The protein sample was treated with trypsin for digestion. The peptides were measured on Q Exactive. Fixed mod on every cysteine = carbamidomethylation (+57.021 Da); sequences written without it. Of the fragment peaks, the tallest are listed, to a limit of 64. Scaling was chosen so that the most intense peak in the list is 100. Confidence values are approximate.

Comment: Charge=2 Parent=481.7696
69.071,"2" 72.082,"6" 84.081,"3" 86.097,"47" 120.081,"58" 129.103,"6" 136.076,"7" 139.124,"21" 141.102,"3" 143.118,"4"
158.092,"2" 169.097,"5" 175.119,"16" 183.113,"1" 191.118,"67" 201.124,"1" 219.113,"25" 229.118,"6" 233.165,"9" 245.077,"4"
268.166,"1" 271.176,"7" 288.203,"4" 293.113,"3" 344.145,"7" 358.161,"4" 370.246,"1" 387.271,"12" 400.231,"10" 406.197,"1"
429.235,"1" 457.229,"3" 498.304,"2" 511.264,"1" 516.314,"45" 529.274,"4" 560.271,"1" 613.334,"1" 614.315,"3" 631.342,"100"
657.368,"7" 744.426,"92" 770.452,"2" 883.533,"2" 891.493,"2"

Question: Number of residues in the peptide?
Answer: The peptide is 8 residues long.

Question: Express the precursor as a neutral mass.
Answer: Using (m/z − 1.00728) × 2, the mass is 961.525 Da.

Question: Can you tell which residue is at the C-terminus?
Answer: Arginine [R].

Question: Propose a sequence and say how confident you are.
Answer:
- AFIDEVIR (high, 99%)

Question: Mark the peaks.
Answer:
ion	m/z
y1+	175.119
y2+	288.203
y3+	387.271
y4+	516.314
y5+	631.342
y6+	744.426
y7+	891.493
b2+	219.113
y1-NH3+	158.092
y2-NH3+	271.176
y3-NH3+	370.246
y4-H2O+	498.304
y5-H2O+	613.334
y5-NH3+	614.315
a2+	191.118
ID-CO internal	201.124
ID internal	229.118
DE internal	245.077
DEV internal	344.145
IDE internal	358.161
IDEV internal	457.229
V immonium	72.082
L/I immonium	86.097
F immonium	120.081

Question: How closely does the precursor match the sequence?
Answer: The calculated m/z is 481.7689, so the error is +1.4 ppm.

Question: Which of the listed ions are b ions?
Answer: b2.

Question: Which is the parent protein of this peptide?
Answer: Mannitol dehydrogenase family protein (FUT82_00220, A0AAE6M5X3, Treponema phagedenis), residues 378 to 385; number of other genes with the same peptide: 1.